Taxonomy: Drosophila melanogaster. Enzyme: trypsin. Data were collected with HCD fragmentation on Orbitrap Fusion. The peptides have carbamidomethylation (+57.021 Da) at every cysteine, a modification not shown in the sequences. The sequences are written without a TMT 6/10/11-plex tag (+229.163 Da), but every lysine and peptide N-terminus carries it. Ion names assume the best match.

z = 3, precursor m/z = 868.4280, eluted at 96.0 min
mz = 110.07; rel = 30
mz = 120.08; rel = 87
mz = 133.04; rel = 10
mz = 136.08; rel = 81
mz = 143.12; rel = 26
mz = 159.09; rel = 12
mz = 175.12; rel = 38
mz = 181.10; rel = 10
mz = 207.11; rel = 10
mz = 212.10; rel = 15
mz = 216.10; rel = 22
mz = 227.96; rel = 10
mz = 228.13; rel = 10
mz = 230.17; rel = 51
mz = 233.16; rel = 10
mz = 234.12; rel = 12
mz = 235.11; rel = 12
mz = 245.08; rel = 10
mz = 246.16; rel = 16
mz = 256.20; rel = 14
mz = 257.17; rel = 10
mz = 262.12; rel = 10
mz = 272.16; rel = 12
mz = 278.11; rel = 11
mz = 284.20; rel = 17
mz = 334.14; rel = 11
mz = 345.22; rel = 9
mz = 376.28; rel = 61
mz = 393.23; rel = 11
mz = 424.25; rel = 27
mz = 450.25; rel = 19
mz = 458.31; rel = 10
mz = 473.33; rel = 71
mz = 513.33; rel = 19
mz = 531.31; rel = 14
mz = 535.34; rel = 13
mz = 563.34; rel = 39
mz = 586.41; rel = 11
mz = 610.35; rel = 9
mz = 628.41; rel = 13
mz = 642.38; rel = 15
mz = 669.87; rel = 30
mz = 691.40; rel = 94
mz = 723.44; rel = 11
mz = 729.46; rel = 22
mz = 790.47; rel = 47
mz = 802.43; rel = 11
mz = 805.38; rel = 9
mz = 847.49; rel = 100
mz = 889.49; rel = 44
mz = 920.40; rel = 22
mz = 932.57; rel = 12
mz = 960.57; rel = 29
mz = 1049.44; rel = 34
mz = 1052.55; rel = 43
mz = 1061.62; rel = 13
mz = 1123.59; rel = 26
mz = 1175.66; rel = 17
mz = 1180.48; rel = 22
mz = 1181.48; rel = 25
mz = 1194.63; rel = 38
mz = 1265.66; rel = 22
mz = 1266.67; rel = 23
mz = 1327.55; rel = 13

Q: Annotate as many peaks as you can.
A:
376.28  y1 +K
513.33  y2 +H
257.17  y2++
642.38  y3 +E
805.38  b5
920.40  b6 +D
1049.44  b7 +E
1180.48  b8 +M
1327.55  b9 +F
110.07  Imm-H
120.08  Imm-F
133.04  Imm-C(cam)
230.17  cleaved tag
1181.48  b8 13C

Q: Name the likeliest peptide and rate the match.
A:
1. ANCTEDEMFIFNFLEHK: very high, 99%

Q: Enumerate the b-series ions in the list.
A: b5, b6, b7, b8 and b9.

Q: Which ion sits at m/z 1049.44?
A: The signal at m/z 1049.44 corresponds to b7, namely the first 7 residues (ANCTEDE), charge 1+.

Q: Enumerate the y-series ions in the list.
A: y1, y2 and y3.

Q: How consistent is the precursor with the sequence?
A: Since the calculated m/z is 868.4273, the error works out to +0.8 ppm.